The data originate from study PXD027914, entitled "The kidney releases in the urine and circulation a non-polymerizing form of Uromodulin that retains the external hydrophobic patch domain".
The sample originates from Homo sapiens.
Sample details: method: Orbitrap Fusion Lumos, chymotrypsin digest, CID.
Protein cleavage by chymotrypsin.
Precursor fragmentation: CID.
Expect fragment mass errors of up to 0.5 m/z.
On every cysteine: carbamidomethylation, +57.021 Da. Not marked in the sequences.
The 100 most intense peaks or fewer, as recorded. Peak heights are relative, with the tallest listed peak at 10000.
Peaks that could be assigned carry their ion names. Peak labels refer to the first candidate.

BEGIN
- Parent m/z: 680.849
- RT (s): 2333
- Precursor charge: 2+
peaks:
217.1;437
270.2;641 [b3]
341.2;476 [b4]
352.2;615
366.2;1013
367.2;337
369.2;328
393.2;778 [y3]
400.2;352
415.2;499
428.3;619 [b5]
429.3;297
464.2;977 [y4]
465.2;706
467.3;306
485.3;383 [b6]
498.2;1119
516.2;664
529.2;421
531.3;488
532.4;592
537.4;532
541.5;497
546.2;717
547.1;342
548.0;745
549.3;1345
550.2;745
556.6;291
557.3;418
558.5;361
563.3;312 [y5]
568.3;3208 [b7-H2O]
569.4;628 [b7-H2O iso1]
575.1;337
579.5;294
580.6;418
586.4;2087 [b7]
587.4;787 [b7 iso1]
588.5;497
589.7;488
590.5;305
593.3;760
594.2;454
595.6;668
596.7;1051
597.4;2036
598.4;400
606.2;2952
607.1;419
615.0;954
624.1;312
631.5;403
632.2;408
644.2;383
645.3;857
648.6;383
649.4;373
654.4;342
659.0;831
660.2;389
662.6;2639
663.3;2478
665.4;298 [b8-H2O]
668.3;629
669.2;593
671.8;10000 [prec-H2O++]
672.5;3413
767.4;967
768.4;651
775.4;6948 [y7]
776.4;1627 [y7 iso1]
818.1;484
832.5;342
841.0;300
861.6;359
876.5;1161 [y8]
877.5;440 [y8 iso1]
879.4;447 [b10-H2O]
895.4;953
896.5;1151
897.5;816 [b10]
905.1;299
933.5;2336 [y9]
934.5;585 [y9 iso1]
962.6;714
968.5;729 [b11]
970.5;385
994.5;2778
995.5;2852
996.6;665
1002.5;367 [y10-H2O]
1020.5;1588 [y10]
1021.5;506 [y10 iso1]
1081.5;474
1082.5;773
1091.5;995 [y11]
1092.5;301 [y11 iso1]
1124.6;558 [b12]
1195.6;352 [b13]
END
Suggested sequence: GLVASGTPDVARAM[+15.9949] [99%]
Molecular formula: C56H97N17O20S
Explained intensity: 43%
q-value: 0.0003
Peptide ends: one end was not made by the enzyme
Order not fixed by the main ion series: G1-V3, P8-D9